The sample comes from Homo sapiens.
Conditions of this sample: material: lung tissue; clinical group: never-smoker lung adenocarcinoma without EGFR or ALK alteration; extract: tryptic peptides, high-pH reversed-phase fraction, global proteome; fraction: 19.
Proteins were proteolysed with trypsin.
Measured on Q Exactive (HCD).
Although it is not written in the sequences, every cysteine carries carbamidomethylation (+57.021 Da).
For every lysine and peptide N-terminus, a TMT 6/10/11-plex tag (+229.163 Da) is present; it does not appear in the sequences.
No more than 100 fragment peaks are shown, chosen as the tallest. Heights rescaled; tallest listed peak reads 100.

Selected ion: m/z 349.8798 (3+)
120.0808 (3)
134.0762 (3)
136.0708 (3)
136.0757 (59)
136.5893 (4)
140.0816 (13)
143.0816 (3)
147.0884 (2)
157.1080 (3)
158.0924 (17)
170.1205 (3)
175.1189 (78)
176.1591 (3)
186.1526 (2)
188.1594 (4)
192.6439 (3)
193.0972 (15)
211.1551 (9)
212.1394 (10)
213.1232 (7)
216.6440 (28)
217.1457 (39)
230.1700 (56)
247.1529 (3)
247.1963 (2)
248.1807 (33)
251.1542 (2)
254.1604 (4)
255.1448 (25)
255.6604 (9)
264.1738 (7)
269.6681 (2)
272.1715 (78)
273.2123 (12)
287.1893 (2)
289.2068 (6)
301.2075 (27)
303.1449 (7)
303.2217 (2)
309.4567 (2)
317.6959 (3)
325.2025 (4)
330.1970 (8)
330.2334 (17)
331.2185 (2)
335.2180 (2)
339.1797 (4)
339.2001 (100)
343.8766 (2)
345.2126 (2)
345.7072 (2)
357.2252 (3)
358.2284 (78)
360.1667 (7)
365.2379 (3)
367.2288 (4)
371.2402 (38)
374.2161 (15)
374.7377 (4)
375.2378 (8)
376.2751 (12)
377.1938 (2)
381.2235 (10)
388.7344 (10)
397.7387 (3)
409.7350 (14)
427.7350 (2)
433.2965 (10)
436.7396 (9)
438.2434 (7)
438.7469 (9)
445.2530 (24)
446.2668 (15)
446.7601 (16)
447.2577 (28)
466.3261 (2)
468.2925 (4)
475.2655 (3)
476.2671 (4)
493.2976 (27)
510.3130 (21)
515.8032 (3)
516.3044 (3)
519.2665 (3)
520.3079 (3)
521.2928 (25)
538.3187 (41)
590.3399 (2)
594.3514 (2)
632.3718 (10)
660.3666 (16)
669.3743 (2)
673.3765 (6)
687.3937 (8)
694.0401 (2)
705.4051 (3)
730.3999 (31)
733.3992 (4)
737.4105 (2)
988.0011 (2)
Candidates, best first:
1) AGYRVPR: 0.99
PTMs: only the fixed ones
Monoisotopic mass: 1046.6188 Da
Intensity explained: 60%
Peak labels: 136.0757 = imm Y | 136.5893 = y2²⁺ | 157.1080 = y1-H2O | 158.0924 = y1-NH3 | 175.1189 = y1 | 230.1700 = cleaved tag | 254.1604 = y2-H2O | 255.1448 = y2-NH3 | 255.6604 = y4-NH3²⁺ | 264.1738 = y4²⁺ | 272.1715 = y2 | 273.2123 = a1 | 301.2075 = b1 | 330.1970 = b4-H2O²⁺ | 330.2334 = a2 | 339.2001 = b4²⁺ | 343.8766 = prec-H2O³⁺ | 345.7072 = y5²⁺ | 358.2284 = b2 | 371.2402 = y3 | 374.2161 = y6²⁺ | 377.1938 = internal GYR | 388.7344 = b5²⁺ | 493.2976 = a3 | 510.3130 = y4-NH3 | 521.2928 = b3 | 660.3666 = b4-NH3 | 673.3765 = y5-NH3 | 730.3999 = y6-NH3